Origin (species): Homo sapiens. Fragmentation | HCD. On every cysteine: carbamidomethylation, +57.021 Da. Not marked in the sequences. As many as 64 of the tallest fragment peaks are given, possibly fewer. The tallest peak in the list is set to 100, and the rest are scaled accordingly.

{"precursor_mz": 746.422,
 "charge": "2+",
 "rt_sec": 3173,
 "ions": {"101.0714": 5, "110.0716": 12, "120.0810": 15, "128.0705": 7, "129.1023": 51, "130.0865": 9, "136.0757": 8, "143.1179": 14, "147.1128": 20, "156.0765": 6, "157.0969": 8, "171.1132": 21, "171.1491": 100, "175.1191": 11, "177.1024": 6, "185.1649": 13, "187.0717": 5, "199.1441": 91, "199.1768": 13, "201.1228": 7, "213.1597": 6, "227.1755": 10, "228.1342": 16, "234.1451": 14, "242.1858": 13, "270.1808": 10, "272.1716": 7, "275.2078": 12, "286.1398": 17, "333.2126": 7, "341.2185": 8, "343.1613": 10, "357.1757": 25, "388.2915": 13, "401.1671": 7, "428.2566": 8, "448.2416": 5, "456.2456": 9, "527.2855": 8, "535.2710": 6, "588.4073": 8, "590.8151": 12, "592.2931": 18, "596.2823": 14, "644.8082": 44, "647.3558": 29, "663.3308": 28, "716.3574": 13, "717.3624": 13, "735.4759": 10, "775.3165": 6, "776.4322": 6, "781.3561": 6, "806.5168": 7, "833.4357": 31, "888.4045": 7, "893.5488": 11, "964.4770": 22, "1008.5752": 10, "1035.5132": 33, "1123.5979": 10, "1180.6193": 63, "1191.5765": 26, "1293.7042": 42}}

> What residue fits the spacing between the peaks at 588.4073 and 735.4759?
The two peaks differ by 147.0686; this matches phenylalanine (F), residue mass 147.0684.

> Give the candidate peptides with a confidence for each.
VVIGDDSAFTVLKK [0.99]

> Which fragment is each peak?
171.1491 is a2, 199.1441 is b2, 1180.6193 is y11, 129.1023 is y1-H2O, 1293.7042 is y12, 647.3558 is y12(2+), 171.1132 is int IG, 147.1128 is y1, 286.1398 is int IGD, 120.0810 is immonium F, 143.1179 is int IG-CO, 185.1649 is int VI-CO, 242.1858 is int LK, 388.2915 is y3, 275.2078 is y2, 590.8151 is y11(2+), 893.5488 is y8, 1123.5979 is y10, 270.1808 is int VIG, 735.4759 is y6, 1008.5752 is y9, 130.0865 is y1-NH3, 588.4073 is y5, 401.1671 is int IGDD, 201.1228 is int TV, 806.5168 is y7, 213.1597 is int VI
Further peaks fit a co-eluting peptide: ADIGVAMGIAGSDVSK/2 at m/z 745.88, with 187.0717 is b2, 234.1451 is y2, 333.2126 is y3, 357.1757 is b4, 448.2416 is y4, 456.2456 is b5, 527.2855 is b6, 535.2710 is y5, 592.2931 is y6, 663.3308 is y7, 833.4357 is y9, 964.4770 is y10, 1035.5132 is y11